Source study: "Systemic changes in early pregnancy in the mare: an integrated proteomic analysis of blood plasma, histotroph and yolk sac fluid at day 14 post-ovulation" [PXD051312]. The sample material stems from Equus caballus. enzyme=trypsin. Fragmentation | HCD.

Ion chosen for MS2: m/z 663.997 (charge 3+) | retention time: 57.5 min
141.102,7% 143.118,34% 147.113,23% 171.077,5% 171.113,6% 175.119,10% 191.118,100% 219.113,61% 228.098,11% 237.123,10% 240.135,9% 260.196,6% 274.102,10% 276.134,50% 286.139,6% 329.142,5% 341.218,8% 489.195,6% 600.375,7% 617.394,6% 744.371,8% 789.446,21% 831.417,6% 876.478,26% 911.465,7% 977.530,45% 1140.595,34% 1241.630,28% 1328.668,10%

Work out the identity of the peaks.
mz,ion
143.118,int. GI-CO
147.113,y1+
171.113,int. GI
191.118,a2+
219.113,b2+
260.196,y2+
274.102,int. DGT
276.134,b3+
286.139,int. GID
600.375,y5-NH3+
617.394,y5+
789.446,y7+
876.478,y8+
977.530,y9+
1140.595,y10+
1241.630,y11+
1328.668,y12+

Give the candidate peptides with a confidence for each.
- FAGIDGTSTYTSGDQKTIK - 99%